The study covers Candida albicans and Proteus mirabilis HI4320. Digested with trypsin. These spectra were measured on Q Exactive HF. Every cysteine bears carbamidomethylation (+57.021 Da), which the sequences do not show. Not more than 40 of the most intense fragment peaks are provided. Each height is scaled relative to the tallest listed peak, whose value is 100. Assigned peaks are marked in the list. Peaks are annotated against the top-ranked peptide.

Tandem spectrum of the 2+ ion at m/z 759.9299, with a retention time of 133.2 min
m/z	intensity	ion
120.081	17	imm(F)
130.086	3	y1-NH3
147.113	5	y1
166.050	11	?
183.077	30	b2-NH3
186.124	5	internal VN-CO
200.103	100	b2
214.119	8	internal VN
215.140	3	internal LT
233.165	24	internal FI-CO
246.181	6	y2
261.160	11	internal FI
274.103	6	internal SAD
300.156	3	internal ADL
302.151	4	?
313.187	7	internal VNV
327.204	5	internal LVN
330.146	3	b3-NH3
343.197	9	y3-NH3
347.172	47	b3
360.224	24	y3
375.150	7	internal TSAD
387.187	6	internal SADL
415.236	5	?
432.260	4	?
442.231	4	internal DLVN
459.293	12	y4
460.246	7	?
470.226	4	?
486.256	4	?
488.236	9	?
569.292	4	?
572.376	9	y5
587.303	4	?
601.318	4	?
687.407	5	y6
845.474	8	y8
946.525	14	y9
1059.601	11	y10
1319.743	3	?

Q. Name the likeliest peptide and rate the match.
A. AQFILTSADLVNVK - confident

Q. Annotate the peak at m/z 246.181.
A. m/z: 246.181 | Ion: y2 | Description: the last 2 residues (VK), charge 1+